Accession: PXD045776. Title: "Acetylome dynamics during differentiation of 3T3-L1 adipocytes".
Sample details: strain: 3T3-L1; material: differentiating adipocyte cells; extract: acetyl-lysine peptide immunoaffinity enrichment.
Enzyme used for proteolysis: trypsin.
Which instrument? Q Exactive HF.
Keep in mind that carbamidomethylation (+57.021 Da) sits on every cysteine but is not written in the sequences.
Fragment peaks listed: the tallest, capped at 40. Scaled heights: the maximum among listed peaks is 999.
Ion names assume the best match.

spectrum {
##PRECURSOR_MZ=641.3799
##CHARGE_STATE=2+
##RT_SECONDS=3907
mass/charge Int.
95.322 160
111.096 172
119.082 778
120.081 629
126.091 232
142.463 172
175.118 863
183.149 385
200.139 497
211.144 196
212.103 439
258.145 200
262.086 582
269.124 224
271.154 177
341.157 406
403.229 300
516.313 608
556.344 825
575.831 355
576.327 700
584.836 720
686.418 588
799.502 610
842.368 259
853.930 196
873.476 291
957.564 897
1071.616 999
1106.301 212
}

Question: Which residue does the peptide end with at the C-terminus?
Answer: R, arginine.

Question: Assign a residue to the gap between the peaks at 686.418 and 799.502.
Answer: Here the gap is 113.084, a match for leucine or isoleucine (L/I) with its residue mass of 113.084.

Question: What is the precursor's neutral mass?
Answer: First m/z − 1.00728, then × 2: 1280.745 Da.

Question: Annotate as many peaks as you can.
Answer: [(126.09, "K(ac)-NH3 immonium"), (175.12, "y1+"), (183.15, "a2+"), (211.14, "b2+"), (212.10, "int PN"), (269.12, "int PNG"), (403.23, "y3+"), (516.31, "y4+"), (575.83, "y10-H2O++"), (576.33, "y10-NH3++"), (584.84, "y10++"), (686.42, "y5+"), (799.50, "y6+"), (957.56, "y8+"), (1071.62, "y9+")]

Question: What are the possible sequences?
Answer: LPNGTLK[Acetyl]IIDR (high)

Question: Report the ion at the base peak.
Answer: m/z 1071.616, ion y9+, the last 9 residues (NGTLKIIDR), charge 1+.

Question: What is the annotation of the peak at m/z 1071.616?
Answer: m/z: 1071.616 | Ion: y9+ | Description: the last 9 residues (NGTLKIIDR), charge 1+

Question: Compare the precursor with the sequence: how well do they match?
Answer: Taking 641.3799 as the calculated m/z, the error equals 0.0 ppm.